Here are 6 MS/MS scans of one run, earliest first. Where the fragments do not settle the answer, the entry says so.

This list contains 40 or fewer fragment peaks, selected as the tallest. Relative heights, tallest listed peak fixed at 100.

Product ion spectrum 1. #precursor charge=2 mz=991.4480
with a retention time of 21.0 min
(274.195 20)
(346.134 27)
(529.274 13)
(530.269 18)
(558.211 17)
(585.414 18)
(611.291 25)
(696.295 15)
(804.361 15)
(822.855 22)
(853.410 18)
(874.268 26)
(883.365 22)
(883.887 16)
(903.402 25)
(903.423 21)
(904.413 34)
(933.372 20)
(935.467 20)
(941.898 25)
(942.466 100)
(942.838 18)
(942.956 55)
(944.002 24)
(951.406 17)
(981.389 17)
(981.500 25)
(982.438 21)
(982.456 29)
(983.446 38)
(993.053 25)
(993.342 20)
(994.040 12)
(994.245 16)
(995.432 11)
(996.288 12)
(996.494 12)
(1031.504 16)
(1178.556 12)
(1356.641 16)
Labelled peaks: 529.27 -> y4; 951.41 -> y8; 1178.56 -> y10; 903.40 -> b9; 1031.50 -> b10; 853.41 -> y8-98; 933.37 -> y8-18; 981.50 -> y9-98; 558.21 -> b6-18; 942.47 -> precursor-98^2; 982.44 -> precursor-18^2
Best match: SGSSQELDVKPSAS(ph)PQER (low, 50%) or SGSSQELDVKPS(ph)ASPQER (very low, 10%)
Observed mass: 1980.881 Da

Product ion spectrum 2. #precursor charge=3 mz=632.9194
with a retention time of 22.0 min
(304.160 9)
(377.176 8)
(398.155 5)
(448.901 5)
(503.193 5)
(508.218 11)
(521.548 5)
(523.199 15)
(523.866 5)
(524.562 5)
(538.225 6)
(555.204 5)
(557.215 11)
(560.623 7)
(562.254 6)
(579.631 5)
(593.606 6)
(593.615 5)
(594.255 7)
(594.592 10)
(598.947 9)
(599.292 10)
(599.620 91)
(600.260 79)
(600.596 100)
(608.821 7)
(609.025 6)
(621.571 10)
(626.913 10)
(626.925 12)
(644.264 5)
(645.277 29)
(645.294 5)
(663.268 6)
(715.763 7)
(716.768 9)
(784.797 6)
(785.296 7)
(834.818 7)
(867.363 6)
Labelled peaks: 377.18 -> y3; 508.22 -> y4; 645.28 -> y5; 715.76 -> y12^2; 523.20 -> y13^3; 834.82 -> y14^2; 600.26 -> precursor-98^3; 626.91 -> precursor-18^3; 600.60 -> precursor-98^3+i
Best match: DLTHSDSESS(ph)LHMSDR (very low, 35%) or DLTHSDSES(ph)SLHMSDR (very low, 20%) or DLTHS(ph)DSESSLHMSDR (very low, 20%) or DLTHSDS(ph)ESSLHMSDR (very low, 10%)
Source protein: Stromal interaction molecule 1 (STIM1, Q13586) | Protein positions: 515-530 | Observed mass: 1895.736 Da

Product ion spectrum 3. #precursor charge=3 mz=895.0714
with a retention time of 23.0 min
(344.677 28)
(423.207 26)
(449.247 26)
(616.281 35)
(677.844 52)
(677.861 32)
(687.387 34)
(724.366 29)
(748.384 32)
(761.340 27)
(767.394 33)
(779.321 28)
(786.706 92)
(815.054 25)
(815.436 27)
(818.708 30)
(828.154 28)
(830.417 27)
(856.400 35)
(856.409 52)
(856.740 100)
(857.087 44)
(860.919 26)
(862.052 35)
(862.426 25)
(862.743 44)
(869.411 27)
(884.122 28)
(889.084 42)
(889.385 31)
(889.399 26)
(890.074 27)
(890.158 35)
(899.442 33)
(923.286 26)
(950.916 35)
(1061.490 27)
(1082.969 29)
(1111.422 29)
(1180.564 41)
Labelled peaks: 687.39 -> y6; 815.44 -> y7; 677.84 -> y12^2; 761.34 -> y13^2; 1061.49 -> b10; 616.28 -> b12-98^2; 1082.97 -> b20-18^2; 862.43 -> precursor-98^3; 889.08 -> precursor-18^3; 889.39 -> precursor-17^3
Best match: SGT(ph)PPRQGSITS(ph)PQANEQSVTPQR (very low, 30%) or S(ph)GTPPRQGSITS(ph)PQANEQSVTPQR (very low, 10%) or SGTPPRQGS(ph)ITS(ph)PQANEQSVTPQR (very low, 10%)
Observed mass: 2682.192 Da

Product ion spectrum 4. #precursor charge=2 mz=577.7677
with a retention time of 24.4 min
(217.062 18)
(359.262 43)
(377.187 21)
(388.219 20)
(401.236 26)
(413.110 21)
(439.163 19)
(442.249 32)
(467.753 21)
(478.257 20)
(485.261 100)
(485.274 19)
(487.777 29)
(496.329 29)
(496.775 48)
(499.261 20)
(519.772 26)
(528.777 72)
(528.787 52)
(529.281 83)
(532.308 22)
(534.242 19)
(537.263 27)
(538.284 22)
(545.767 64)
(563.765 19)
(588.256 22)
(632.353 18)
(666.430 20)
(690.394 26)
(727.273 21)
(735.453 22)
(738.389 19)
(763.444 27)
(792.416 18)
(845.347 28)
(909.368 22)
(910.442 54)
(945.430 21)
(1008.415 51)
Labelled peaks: 359.26 -> y3; 496.33 -> y4; 666.43 -> y6; 534.24 -> y9^2; 909.37 -> b8; 1008.42 -> b9; 735.45 -> y7-98; 485.26 -> y9-98^2; 845.35 -> b8-64; 910.44 -> b9-98; 528.78 -> precursor-98^2; 545.77 -> precursor-64^2; 529.28 -> precursor-98^2+i
Best match: SSM(ox)S(ph)GLHLVK (high, 85%) or SS(ph)M(ox)SGLHLVK (very low, 10%)
Calculated monoisotopic mass: 1153.5203 Da | Source protein: Acetyl-CoA carboxylase 1 (ACACA, Q13085) | Protein positions: 77-86 | Observed mass: 1153.521 Da | Residues whose order the peaks leave open: S2-S4, G5-L6

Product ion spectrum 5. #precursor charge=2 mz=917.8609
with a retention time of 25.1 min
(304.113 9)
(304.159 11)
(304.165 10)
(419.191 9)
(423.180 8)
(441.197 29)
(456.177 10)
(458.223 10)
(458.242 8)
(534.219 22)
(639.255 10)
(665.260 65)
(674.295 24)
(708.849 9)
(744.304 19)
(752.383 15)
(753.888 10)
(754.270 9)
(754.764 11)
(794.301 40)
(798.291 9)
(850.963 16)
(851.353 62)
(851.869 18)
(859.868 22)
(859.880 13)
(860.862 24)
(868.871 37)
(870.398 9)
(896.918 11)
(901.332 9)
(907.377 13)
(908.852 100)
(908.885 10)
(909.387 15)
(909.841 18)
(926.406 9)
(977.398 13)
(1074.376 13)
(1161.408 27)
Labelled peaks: 304.16 -> y2; 419.19 -> y3; 534.22 -> y4; 665.26 -> y5; 794.30 -> y6; 907.38 -> y7; 1074.38 -> y8; 1161.41 -> y9; 458.22 -> b4; 674.30 -> b6; 441.20 -> b4-17; 744.30 -> b7-17; 868.87 -> precursor-98^2; 908.85 -> precursor-18^2; 304.11 -> internal SES
Best match: QLSESESS(ph)LEMDDER (very high, 98%)
Calculated monoisotopic mass: 1833.6976 Da | Source protein: Coiled-coil domain-containing protein 6 (CCDC6, Q16204) | Protein positions: 321-335 | Observed mass: 1833.707 Da | Residues whose order the peaks leave open: Q1-E4, S5-E6, E14-R15

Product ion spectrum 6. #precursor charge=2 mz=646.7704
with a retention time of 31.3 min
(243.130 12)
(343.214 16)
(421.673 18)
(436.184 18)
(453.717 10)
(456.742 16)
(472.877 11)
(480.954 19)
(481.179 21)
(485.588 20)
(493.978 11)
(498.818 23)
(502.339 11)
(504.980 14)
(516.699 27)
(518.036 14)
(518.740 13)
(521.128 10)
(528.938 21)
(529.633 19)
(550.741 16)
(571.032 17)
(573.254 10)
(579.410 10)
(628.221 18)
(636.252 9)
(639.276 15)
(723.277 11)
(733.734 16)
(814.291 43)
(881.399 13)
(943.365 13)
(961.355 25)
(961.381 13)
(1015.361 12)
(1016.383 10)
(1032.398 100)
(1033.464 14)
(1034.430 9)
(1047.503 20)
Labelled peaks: 639.28 -> y5; 343.21 -> b3; 814.29 -> b7; 961.36 -> b8; 481.18 -> b8^2; 1032.40 -> b9; 516.70 -> b9^2; 573.25 -> b10^2; 243.13 -> y2-18; 636.25 -> b6-18; 943.37 -> b8-18; 1015.36 -> b9-17; 1047.50 -> b10-98
Best match: RVSS(ph)GSC(cam)FALE (low, 60%) or RVS(ph)SGSC(cam)FALE (very low, 30%) or RVSSGS(ph)C(cam)FALE (very low, 10%)
Source protein: Mitochondrial carrier homolog 1 (MTCH1, Q9NZJ7) | Protein positions: 379-389 | Observed mass: 1291.526 Da

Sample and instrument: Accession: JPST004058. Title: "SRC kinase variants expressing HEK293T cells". Taxon: Homo sapiens. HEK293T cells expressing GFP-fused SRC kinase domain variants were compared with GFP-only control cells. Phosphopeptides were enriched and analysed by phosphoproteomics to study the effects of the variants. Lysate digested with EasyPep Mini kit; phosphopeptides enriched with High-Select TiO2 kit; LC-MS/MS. Sample conditions: strain: HEK293T; material: cell lysate; extract: TiO2 phosphopeptide enrichment. The digesting enzyme was trypsin.